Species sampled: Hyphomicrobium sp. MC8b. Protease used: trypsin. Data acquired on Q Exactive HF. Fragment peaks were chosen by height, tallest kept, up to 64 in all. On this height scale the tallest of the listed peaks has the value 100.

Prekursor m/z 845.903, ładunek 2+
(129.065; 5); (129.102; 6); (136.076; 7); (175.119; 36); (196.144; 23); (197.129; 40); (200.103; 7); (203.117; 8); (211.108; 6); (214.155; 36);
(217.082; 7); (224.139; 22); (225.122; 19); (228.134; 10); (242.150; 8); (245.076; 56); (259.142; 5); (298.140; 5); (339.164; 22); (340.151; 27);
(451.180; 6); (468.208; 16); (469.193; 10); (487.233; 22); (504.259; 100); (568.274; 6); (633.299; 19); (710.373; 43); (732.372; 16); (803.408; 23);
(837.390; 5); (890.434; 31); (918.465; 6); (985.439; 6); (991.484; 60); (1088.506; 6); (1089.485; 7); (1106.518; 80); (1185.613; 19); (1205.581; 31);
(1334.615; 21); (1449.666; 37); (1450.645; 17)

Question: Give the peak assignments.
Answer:
y(1) 175.119
y(4) 504.259
y(5) 633.299
y(6) 732.372
y(7) 803.408
y(8) 890.434
y(9) 991.484
y(10) 1106.518
y(11) 1205.581
y(12) 1334.615
y(13) 1449.666
b(2) 242.150
y(2)-NH3 259.142
y(4)-NH3 487.233
y(10)-H2O 1088.506
y(10)-NH3 1089.485
b(2)-H2O 224.139
b(2)-NH3 225.122
b(3)-H2O 339.164
b(3)-NH3 340.151
b(4)-H2O 468.208
b(4)-NH3 469.193
a(2) 214.155
p-NH3++ 837.390
int. DT 217.082
int. DE 245.076

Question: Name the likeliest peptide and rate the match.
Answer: QLDEVDTSAVEPMTR, probability 99%